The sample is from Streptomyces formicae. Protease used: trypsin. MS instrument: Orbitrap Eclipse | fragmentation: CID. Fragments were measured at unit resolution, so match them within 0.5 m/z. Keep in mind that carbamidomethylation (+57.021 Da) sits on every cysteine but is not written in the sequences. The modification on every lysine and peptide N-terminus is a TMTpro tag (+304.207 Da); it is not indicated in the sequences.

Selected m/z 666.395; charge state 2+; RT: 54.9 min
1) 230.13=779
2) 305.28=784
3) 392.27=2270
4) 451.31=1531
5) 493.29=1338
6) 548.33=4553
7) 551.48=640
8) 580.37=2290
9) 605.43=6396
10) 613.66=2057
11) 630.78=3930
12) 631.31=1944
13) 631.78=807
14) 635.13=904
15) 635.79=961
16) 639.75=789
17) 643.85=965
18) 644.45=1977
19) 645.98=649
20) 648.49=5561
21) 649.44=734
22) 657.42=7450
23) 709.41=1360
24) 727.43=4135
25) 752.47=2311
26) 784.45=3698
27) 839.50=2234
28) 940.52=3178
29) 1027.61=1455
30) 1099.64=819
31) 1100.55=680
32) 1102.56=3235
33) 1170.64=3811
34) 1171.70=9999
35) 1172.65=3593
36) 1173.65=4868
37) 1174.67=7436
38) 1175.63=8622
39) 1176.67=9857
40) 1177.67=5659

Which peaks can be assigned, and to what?
y1 +K: 451.31
y2 +P: 548.33
y3 +G: 605.43
y4 +F: 752.47
y5 +S: 839.50
y6 +T: 940.52
b1 +S: 392.27
b2 +T: 493.29
b3 +S: 580.37
b4 +F: 727.43
b5 +G: 784.45
b4-H2O: 709.41
precursor-H2O++: 657.42

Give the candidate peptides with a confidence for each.
STSFGPK [confident, 99%]

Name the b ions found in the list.
b1, b2, b3, b4 and b5.

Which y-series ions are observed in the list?
y1, y2, y3, y4, y5 and y6.

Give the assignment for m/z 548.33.
The ion observed at m/z 548.33 is y2. It represents the last 2 residues (PK), charge 1+.

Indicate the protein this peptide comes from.
HTH domain of SpoOJ/ParA/ParB/repB family protein (KY5_1692, A0A291Q4K7), residues 407 to 413.